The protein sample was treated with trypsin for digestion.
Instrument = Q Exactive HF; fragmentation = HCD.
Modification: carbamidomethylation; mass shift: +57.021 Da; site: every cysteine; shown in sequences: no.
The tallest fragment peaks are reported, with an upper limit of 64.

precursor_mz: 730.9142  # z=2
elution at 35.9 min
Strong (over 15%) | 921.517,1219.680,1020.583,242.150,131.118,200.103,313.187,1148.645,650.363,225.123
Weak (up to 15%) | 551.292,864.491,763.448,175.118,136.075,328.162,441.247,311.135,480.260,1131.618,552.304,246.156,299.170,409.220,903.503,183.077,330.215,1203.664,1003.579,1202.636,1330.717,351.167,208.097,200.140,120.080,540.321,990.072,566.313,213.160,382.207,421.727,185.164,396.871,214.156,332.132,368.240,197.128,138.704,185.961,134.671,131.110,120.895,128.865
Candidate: LQAQVGTLVAAYAR (0.99)
Modified residues: none | Mass error: -0.6 ppm | Explained intensity: 82% | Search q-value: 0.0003
Ions assigned:
Y immonium	136.08
y1	175.12
internal LV-CO	185.16
internal QA	200.10
internal LV	213.16
a2	214.16
b2-NH3	225.12
b2	242.15
y2	246.16
internal AQV	299.17
b3	313.19
internal QAQ	328.16
y3	409.22
b4	441.25
y4	480.26
b5	540.32
y5	551.29
y11-NH3++	566.31
y6	650.36
y7	763.45
y8	864.49
y9-H2O	903.50
y9	921.52
y10	1020.58
y11-NH3	1131.62
y11	1148.65
y12	1219.68
y13-NH3	1330.72